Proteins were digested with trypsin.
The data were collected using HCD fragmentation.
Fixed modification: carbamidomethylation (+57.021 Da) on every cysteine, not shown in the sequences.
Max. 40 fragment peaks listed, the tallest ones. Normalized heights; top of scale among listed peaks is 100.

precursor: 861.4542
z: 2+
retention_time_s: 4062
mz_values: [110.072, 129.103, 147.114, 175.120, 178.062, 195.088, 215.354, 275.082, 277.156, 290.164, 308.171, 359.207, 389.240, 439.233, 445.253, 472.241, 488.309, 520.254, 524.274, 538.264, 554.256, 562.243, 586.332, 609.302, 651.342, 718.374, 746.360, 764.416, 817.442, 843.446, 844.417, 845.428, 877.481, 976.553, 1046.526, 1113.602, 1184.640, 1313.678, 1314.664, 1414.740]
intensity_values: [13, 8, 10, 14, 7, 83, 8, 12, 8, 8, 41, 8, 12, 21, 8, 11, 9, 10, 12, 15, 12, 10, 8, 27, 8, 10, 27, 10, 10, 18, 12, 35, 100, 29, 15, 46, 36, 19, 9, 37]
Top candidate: GHITEAHVPIIDTYR, confident
PTMs: none | Formula: C77H120N22O23 | Share of listed intensity explained: 73% | Precursor neutral mass: 1720.894 Da | Residues the ladder does not order: G1-H2, P9-I11, T13-Y14
Marked peaks:
110.072 imm(H)
175.120 y(1)
195.088 b(2)
290.164 b(3)-H2O
308.171 b(3)
439.233 y(3)
520.254 b(5)-H2O
538.264 b(5)
554.256 y(4)
609.302 b(6)
746.360 b(7)
764.416 y(13)^2
845.428 b(8)
877.481 y(7)
976.553 y(8)
1113.602 y(9)
1184.640 y(10)
1313.678 y(11)
1414.740 y(12)